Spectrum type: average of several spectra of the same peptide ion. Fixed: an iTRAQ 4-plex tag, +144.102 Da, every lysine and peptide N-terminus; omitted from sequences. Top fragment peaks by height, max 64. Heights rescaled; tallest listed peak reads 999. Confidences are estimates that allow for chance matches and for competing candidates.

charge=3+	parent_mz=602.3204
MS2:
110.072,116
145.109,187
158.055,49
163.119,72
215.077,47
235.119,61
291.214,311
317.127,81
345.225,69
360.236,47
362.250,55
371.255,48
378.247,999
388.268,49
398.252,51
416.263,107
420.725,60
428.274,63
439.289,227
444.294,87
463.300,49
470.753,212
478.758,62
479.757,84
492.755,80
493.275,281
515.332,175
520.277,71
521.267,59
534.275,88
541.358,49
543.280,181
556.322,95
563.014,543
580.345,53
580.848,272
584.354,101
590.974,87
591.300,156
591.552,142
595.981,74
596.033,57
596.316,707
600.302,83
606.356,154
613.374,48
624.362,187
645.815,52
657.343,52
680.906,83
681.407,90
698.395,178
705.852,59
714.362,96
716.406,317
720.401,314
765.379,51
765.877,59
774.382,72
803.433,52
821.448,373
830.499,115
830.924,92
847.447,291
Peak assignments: y_1 291.21; y_2 378.25; y_3 493.28; y_4 606.36; y_5 720.40; y_6 821.45; y_7^2+ 479.76; y_10^2+ 645.82; y_13^2+ 774.38; b_2 345.23; b_3 416.26; b_4 515.33; b_6 716.41; b_7 847.45; b_8^2+ 492.76; b_9^2+ 543.28; b_10^2+ 600.30; b_12^2+ 714.36; y_2-H2O 360.24; y_6-H2O 803.43; y_7-H2O^2+ 470.75; y_13-H2O^2+ 765.38; y_13-NH3^2+ 765.88; b_3-H2O 398.25; b_5-H2O 584.35; b_6-H2O 698.40; b_9-H2O^2+ 534.28; b_10-H2O^2+ 591.30; a_3 388.27; p-H2O^3+ 596.32; Imm-H 110.07; intact tag 145.11
Call: ISAVSNMHTNIDSK [99%]
Matched intensity: 66%; Cleavages seen: 12 of 13; Stretches of unproven order: S5-N6

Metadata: Sample source (organism): Plasmodium falciparum. Fragmentation | HCD.